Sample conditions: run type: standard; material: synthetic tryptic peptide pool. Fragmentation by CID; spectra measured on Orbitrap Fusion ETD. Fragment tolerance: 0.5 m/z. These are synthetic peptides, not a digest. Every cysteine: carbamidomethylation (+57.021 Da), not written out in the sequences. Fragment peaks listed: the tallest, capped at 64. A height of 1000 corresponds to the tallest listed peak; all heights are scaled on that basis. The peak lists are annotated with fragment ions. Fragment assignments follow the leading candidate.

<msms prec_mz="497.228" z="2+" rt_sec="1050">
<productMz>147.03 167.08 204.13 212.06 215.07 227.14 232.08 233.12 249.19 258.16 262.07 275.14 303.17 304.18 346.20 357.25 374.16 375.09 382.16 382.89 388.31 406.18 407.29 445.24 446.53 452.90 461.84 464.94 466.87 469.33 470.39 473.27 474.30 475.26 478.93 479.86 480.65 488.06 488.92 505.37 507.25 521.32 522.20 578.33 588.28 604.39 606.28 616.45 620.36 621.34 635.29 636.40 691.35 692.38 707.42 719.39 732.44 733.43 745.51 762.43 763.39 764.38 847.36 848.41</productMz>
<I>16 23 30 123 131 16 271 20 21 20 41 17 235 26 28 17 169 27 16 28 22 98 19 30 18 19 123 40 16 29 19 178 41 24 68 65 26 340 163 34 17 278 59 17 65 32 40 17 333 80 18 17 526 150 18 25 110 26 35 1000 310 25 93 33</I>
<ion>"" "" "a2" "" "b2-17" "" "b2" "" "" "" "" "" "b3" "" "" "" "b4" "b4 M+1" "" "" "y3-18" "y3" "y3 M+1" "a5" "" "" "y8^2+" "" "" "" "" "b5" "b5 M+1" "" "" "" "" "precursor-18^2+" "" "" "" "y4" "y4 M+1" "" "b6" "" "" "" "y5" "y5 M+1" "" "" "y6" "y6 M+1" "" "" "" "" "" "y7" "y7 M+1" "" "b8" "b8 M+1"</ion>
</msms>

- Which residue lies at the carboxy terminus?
  Residue: lysine (K).

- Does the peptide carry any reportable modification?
  Negative.

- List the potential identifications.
  ACAAVDCVK (prob. 0.99)

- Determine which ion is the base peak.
  m/z 762.43 is y7: the last 7 residues (AAVDCVK), charge 1+.

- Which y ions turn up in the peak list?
  y3, y4, y5, y6, y7 and y8.

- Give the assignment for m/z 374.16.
  m/z 374.16 is b4: the first 4 residues (ACAA), charge 1+.

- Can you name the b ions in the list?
  b2, b3, b4, b5, b6 and b8.